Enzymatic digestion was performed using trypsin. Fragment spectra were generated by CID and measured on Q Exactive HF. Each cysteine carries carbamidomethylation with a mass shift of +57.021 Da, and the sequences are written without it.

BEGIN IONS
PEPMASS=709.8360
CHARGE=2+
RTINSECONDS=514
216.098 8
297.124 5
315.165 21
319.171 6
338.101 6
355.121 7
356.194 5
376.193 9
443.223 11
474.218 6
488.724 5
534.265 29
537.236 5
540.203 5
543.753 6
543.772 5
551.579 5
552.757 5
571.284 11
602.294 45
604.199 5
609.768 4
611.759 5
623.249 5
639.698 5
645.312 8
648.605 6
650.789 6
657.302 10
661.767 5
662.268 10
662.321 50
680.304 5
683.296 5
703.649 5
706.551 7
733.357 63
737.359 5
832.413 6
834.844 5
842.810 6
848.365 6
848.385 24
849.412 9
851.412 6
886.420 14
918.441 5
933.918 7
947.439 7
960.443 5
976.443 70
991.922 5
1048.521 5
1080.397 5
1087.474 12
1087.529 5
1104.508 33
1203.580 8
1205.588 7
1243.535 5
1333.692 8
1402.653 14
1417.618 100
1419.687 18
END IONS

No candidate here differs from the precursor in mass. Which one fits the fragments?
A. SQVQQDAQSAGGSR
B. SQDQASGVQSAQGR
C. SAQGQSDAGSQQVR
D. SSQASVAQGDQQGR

A fits best.

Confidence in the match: very high
Fragment matches: 319.171 -> y(3) | 376.193 -> y(4) | 534.265 -> y(6) | 662.321 -> y(7) | 733.357 -> y(8) | 848.385 -> y(9) | 976.443 -> y(10) | 488.724 -> y(10)^2+ | 1104.508 -> y(11) | 552.757 -> y(11)^2+ | 1203.580 -> y(12) | 602.294 -> y(12)^2+ | 216.098 -> b(2) | 315.165 -> b(3) | 443.223 -> b(4) | 571.284 -> b(5) | 1087.474 -> y(11)-NH3 | 543.753 -> y(11)-H2O^2+ | 657.302 -> y(13)-H2O^2+ | 356.194 -> internal QVQ